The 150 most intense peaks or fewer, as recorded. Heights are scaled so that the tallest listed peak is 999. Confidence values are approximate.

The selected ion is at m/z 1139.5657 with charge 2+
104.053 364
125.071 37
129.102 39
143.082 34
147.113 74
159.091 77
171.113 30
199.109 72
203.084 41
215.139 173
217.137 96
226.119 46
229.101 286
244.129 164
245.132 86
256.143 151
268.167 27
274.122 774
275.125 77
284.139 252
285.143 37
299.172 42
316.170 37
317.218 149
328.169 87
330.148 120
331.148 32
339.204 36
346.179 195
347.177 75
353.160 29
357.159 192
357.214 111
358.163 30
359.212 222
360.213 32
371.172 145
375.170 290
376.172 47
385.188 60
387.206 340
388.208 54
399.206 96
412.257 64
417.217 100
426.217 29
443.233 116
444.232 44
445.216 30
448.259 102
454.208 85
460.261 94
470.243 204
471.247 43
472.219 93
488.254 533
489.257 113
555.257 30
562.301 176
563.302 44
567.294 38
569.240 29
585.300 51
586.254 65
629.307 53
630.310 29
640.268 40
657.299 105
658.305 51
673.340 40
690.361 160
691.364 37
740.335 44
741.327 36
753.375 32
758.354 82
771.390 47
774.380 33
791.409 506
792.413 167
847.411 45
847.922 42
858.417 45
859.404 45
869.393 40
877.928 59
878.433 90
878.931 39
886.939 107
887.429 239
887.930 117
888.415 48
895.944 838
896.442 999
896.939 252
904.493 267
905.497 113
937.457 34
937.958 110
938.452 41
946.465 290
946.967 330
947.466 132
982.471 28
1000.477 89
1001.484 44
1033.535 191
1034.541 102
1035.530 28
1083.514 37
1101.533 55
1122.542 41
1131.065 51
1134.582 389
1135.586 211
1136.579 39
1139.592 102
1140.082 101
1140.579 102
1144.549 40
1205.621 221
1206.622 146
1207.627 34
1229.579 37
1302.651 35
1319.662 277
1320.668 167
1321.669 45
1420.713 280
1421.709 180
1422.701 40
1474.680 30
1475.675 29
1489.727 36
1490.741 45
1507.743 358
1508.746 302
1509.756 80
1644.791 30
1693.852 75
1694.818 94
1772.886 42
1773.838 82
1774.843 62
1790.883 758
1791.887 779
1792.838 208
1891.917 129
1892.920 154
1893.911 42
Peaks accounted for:
ion	m/z
y1	147.113
y3	317.218
y4	448.259
y5	562.301
y6	690.361
y7	791.409
y8	904.493
y9	1033.535
y10	1134.582
y11	1205.621
y12	1319.662
y13	1420.713
y14	1507.743
y15++	847.411
y16	1790.883
y16++	895.944
y17	1891.917
y17++	946.465
b2	143.082
b3	274.122
b4	387.206
b5	488.254
b7	771.390
b8	858.417
b11	1144.549
y1-H2O	129.102
y6-NH3	673.340
y7-NH3	774.380
y14-H2O	1489.727
y16-NH3	1773.838
y16-H2O++	886.939
y16-NH3++	887.429
y17-H2O++	937.457
y17-NH3++	937.958
b2-H2O	125.071
b5-H2O	470.243
b6-H2O	567.294
b7-H2O	753.375
a4	359.212
a5	460.261
GI internal	171.113
TP internal	199.109
AM internal	203.084
IT internal	215.139
MI-CO internal	217.137
MI internal	245.132
PW-CO internal	256.143
PW internal	284.139
AMI internal	316.170
MIT-H2O internal	328.169
MIT internal	346.179
PWS-H2O internal	353.160
PWS internal	371.172
WST internal	375.170
TPW internal	385.188
AMIT internal	417.217
MITP internal	443.233
TPWS internal	472.219
PWSTNA internal	657.299
M immonium	104.053
W immonium	159.091
b3 isotope	275.125
PW internal isotope	285.143
a4 isotope	360.213
WST internal isotope	376.172
b4 isotope	388.208
MITP internal isotope	444.232
b5-H2O isotope	471.247
b5 isotope	489.257
y5 isotope	563.302
PWSTNA internal isotope	658.305
y6 isotope	691.364
y7 isotope	792.413
y16-NH3++ isotope	887.930
y16++ isotope	896.442
y16++ 2nd isotope	896.939
y8 isotope	905.497
y17-NH3++ isotope	938.452
y17++ isotope	946.967
y17++ 2nd isotope	947.466
y9 isotope	1034.541
y10 isotope	1135.586
y11 isotope	1206.622
y11 2nd isotope	1207.627
y12 isotope	1320.668
y12 2nd isotope	1321.669
y13 isotope	1421.709
y13 2nd isotope	1422.701
y14-H2O isotope	1490.741
y14 isotope	1508.746
y14 2nd isotope	1509.756
y16-NH3 isotope	1774.843
y16 isotope	1791.887
y17 isotope	1892.920
y17 2nd isotope	1893.911
Best match: AAMITPWSTNATEITQNMGIK - very high
Modifications: none
Formula: C98H160N26O32S2
Precursor mass error: +1.5 ppm
Intensity explained: 82%
Bonds covered: 18 of 20
Taxon: Cellulophaga lytica
Precursor neutral mass: 2277.117 Da
Residues the ladder does not order: G19-I20

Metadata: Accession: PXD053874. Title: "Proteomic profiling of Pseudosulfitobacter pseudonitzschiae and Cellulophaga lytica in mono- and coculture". Species in the dataset: Cellulophaga lytica and Pseudosulfitobacter pseudonitzschiae. Conditions of this sample: material: cells from agar colonies; medium: RMAR agar (1.2% agar). Enzyme: trypsin. The measurements used Orbitrap Exploris 480 as the mass spectrometer and HCD for fragmentation.